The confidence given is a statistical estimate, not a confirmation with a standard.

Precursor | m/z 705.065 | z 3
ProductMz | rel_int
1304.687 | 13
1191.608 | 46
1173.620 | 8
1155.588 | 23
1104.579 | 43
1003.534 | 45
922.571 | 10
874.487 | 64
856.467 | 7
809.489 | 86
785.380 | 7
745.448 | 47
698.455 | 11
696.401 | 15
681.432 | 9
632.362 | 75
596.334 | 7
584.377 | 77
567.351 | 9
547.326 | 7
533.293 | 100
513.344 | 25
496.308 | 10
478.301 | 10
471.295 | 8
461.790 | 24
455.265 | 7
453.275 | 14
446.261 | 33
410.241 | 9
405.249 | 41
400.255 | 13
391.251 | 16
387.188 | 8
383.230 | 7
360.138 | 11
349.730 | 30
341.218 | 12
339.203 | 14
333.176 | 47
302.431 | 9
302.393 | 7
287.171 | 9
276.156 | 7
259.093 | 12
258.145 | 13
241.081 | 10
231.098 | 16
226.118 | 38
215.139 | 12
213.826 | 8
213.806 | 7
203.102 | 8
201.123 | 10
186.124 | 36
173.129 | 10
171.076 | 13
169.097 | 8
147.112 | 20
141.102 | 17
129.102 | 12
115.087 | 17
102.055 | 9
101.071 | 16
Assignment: LTK(cam)IAPQLSTEELVSLGEK, probability 85%
Mods: carbamidomethylation on K3
Formula: C93H161N23O32
Source protein: Afamin (AFM, P43652)
Measured neutral mass: 2112.173 Da
Residues whose order the peaks leave open: L1-T2
Assignments:
147.11,y(1)
276.16,y(2)
333.18,y(3)
446.26,y(4)
533.29,y(5)
632.36,y(6)
745.45,y(7)
874.49,y(8)
1003.53,y(9)
1104.58,y(10)
1191.61,y(11)
1304.69,y(12)
215.14,b(2)
400.26,b(3)
513.34,b(4)
584.38,b(5)
681.43,b(6)
341.22,b(6)(2+)
809.49,b(7)
405.25,b(7)(2+)
922.57,b(8)
461.79,b(8)(2+)
129.10,y(1)-18
258.15,y(2)-18
383.23,b(3)-17
496.31,b(4)-17
567.35,b(5)-17
453.28,b(8)-17(2+)
141.10,AP-28 internal
169.10,AP internal
173.13,LS-28 internal
201.12,LS internal
203.10,TE-28 internal
226.12,PQ internal
231.10,TE internal
241.08,EE-18 internal
259.09,EE internal
287.17,TK(cam) internal
339.20,PQL internal
360.14,TEE internal
387.19,SLGE internal
410.24,IAPQ internal
471.30,TK(cam)IA internal
101.07,immonium Q
102.06,immonium E

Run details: Material from Homo sapiens was analysed. The sample: material: synovial fluid; clinical group: knee osteoarthritis. Enzyme: trypsin. Acquired on Q Exactive HF-X with HCD.